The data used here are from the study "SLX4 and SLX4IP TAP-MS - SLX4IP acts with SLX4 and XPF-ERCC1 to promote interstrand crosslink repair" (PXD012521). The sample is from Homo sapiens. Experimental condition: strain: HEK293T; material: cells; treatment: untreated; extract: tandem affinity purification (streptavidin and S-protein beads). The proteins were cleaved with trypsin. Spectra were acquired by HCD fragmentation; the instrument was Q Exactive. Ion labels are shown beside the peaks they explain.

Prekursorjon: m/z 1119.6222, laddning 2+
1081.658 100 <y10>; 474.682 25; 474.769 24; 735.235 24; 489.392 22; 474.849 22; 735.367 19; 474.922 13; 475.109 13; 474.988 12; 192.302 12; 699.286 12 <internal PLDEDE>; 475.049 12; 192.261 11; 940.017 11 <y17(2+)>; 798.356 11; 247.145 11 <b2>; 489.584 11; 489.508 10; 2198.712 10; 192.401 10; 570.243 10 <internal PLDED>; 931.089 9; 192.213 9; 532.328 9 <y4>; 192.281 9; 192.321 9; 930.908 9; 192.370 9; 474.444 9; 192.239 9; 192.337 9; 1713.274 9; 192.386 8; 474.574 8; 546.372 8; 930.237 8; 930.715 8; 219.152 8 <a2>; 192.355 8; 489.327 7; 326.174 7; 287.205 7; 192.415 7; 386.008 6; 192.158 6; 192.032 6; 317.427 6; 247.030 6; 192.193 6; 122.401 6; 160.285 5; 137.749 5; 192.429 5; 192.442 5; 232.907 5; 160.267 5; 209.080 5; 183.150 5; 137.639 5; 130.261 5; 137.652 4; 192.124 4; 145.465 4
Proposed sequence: FVIPLDEDEVPPGVAKPLFR
Probability: 60%
Other contenders: something unlisted, probability 40%